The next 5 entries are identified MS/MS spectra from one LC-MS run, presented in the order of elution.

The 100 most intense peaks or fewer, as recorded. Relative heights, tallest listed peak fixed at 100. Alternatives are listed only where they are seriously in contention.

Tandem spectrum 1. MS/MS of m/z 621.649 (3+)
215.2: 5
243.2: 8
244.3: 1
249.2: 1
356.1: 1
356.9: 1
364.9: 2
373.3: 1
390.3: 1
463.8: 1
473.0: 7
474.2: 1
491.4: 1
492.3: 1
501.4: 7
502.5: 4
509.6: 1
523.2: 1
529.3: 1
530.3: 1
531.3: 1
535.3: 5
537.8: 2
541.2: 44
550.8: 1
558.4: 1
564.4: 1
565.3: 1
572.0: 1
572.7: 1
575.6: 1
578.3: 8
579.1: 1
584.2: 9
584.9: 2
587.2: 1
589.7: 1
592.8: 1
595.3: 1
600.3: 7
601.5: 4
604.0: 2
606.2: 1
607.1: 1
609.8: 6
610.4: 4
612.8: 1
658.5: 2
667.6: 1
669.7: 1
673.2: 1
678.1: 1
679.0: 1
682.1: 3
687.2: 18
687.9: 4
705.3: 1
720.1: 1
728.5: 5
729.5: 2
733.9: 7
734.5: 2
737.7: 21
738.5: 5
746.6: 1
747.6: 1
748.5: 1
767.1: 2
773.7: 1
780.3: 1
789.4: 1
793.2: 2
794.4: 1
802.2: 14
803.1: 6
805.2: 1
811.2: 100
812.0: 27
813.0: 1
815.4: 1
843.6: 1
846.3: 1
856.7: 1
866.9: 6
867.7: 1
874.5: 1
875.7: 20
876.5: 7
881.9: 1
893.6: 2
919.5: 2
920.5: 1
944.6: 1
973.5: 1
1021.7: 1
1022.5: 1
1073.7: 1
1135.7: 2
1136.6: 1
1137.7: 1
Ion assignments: 215.2 a2 | 243.2 b2 | 364.9 y5++ | 473.0 y7++ | 501.4 y3 | 541.2 y13+++ | 578.3 y14-H2O+++ | 584.2 y14+++ | 600.3 y4 | 658.5 y10++ | 682.1 b12++ | 687.2 y11++ | 737.7 y12++ | 802.2 y13-H2O++ | 811.2 y13++ | 875.7 y14++ | 919.5 b8 | 920.5 b8 13C | 1135.7 b10 | 1136.6 b10 13C
Call: IEFTGNKETDKVYYR (almost certain, 99%)
Intensity explained: 64%

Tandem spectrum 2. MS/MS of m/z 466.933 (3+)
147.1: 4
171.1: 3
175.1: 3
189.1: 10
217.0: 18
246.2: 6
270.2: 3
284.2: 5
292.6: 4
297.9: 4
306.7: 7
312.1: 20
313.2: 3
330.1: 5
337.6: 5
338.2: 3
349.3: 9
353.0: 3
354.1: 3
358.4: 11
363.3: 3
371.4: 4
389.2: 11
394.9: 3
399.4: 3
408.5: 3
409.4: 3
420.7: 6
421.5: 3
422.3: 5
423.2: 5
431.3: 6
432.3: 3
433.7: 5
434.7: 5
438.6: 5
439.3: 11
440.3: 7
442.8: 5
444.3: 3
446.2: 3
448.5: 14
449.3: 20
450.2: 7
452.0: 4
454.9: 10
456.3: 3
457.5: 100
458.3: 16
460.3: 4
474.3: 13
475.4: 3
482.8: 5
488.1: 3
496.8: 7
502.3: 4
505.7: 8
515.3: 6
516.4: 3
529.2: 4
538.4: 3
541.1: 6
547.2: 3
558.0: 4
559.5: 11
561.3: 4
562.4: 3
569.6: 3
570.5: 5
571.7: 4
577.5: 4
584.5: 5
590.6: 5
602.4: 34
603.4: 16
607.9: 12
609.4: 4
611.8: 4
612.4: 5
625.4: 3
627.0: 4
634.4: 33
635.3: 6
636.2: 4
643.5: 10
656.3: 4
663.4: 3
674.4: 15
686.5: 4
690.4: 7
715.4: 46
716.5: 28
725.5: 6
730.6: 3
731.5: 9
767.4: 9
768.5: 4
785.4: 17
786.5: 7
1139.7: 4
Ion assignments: 389.2 y3 | 449.3 b9++ | 502.3 y4 | 515.3 b5 | 559.5 y5 | 612.4 b6 | 634.4 b12++ | 674.4 y6 | 725.5 b7 | 1139.7 b11
Call: KAVDTPIDGIEKL (almost certain, 99%)
Intensity explained: 14%

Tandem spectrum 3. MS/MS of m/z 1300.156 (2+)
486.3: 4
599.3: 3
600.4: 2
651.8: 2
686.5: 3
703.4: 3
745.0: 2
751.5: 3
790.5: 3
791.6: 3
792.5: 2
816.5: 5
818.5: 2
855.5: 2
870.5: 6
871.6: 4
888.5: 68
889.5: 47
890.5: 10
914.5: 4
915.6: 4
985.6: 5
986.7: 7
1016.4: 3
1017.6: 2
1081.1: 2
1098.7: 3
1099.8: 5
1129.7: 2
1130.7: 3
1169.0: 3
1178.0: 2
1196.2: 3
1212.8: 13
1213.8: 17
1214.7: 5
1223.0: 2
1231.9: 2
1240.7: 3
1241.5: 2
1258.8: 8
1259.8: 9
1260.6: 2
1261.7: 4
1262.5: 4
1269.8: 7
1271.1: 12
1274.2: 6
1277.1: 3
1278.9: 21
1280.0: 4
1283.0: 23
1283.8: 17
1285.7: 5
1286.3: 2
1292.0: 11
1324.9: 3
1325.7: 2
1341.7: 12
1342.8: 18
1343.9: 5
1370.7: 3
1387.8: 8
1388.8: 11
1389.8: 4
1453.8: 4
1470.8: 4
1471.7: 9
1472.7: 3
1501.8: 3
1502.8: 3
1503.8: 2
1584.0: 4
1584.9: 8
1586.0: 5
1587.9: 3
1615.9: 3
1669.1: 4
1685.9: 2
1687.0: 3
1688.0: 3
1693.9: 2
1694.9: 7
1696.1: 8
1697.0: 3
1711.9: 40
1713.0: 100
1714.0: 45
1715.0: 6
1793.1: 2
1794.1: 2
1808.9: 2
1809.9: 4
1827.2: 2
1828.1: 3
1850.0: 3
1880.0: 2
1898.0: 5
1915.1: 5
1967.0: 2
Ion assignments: 486.3 b4 | 599.3 b5 | 686.5 b6 | 751.5 y6 | 870.5 b8-H2O | 871.6 b8-H2O 13C | 888.5 b8 | 889.5 b8 13C | 914.5 y7 | 985.6 y8 | 1098.7 y9 | 1129.7 b10 | 1212.8 y10 | 1240.7 b11-H2O | 1258.8 b11 | 1292.0 p-NH3++ | 1341.7 y11 | 1370.7 b12-NH3 | 1387.8 b12 | 1453.8 y12-NH3 | 1470.8 y12 | 1501.8 b13 | 1502.8 b13 13C | 1584.0 y13 | 1685.9 b15 | 1693.9 y14-H2O | 1694.9 y14-NH3 | 1696.1 y14-NH3 13C | 1711.9 y14 | 1808.9 y15-H2O | 1809.9 y15-NH3
Call: AREELSSDKLEENIAYQYATIR (almost certain, 99%)
Intensity explained: 38%

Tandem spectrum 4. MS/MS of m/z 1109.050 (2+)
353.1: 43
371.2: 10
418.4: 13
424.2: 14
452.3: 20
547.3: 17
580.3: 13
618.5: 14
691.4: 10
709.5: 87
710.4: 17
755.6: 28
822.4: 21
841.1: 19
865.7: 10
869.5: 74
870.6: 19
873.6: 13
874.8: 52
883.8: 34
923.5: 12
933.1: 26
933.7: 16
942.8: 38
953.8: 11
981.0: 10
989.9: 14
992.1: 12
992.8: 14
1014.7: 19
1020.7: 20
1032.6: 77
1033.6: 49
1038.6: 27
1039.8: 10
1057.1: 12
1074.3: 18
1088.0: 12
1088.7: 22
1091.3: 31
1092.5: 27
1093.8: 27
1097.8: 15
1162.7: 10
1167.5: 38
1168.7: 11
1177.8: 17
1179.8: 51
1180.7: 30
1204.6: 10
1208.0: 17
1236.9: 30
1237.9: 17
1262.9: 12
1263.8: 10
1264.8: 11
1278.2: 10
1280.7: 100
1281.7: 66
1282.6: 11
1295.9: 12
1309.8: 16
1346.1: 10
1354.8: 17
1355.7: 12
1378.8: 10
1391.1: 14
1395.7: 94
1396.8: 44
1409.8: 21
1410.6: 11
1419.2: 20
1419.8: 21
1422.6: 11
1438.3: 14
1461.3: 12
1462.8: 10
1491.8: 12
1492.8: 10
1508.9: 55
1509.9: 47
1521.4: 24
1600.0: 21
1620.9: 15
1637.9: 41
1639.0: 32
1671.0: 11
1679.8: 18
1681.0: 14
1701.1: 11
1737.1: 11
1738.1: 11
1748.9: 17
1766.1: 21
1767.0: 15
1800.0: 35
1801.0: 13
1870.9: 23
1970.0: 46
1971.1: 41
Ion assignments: 353.1 b3 | 418.4 y4 | 452.3 b4 | 547.3 y5 | 580.3 b5 | 618.5 y6 | 691.4 b6-H2O | 709.5 b6 | 710.4 b6 13C | 755.6 y7 | 822.4 b7 | 869.5 y8 | 870.6 y8 13C | 883.8 y15++ | 933.1 y16++ | 1020.7 b9-H2O | 1032.6 y9 | 1033.6 y9 13C | 1038.6 b9 | 1039.8 b9 13C | 1167.5 b10-H2O | 1168.7 b10-H2O 13C | 1179.8 y10 | 1180.7 y10 13C | 1280.7 y11 | 1281.7 y11 13C | 1395.7 y12 | 1396.8 y12 13C | 1462.8 b12 | 1491.8 y13-NH3 | 1492.8 y13-NH3 13C | 1508.9 y13 | 1509.9 y13 13C | 1600.0 b13 | 1637.9 y14 | 1639.0 y14 13C | 1671.0 b14 | 1748.9 y15-NH3 | 1800.0 b15 | 1801.0 b15 13C | 1870.9 b16 | 1970.0 b17 | 1971.1 b17 13C
Call: (-17.03)-QQLVQELDTFYNHAEAVTK (almost certain, 99%)
Intensity explained: 61%

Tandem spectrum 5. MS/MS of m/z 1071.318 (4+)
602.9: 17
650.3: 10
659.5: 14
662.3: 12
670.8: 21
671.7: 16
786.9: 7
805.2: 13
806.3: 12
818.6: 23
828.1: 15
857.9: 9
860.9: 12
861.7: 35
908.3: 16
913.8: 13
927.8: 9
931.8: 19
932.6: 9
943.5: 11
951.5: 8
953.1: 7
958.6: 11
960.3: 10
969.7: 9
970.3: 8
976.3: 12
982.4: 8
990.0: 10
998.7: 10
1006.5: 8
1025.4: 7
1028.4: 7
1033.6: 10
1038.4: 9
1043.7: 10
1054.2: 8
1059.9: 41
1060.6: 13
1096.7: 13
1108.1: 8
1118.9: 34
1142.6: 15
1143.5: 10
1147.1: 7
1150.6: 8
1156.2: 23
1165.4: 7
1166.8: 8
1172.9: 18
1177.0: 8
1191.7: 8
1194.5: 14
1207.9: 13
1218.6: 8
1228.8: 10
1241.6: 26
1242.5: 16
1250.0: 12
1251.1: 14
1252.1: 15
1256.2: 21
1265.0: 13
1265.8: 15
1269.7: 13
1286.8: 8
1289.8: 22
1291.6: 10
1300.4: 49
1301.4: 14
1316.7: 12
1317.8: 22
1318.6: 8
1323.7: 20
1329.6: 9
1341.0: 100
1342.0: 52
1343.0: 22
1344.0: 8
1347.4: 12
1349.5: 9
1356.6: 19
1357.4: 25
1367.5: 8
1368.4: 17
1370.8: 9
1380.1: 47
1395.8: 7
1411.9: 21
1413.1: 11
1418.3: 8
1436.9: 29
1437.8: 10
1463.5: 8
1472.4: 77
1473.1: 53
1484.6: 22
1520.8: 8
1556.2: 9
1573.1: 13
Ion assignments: 818.6 y8 | 931.8 y9 | 932.6 y9 13C | 1028.4 b19++ | 1059.9 y10 | 1172.9 y11 | 1316.7 b12 | 1341.0 y13 | 1342.0 y13 13C | 1356.6 b25++ | 1395.8 b13-H2O | 1411.9 y14 | 1520.8 b28++ | 1556.2 b29++
Call: TVQEAKDFVNALPTLPDSKEVESVIC(+57.02)APAIQLDALTTAVK (highly likely, 90%)
Intensity explained: 21%

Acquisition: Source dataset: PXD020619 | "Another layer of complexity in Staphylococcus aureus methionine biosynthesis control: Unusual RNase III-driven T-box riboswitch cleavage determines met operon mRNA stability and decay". The sample analysed here came from Staphylococcus aureus subsp. aureus str. Newman. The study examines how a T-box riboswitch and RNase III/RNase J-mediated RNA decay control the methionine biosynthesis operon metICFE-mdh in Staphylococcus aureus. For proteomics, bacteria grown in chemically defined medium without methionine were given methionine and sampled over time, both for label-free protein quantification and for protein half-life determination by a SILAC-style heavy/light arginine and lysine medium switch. Recorded for this sample: strain: Newman; material: cells; medium: chemically defined medium without methionine; treatment: methionine addition after methionine deprivation; dose: 10 mM methionine; time: 240 min after methionine addition; method: Orbitrap Elite, label-free. The protease here was trypsin. Frag. method: CID. Expect fragment mass errors of up to 0.5 m/z.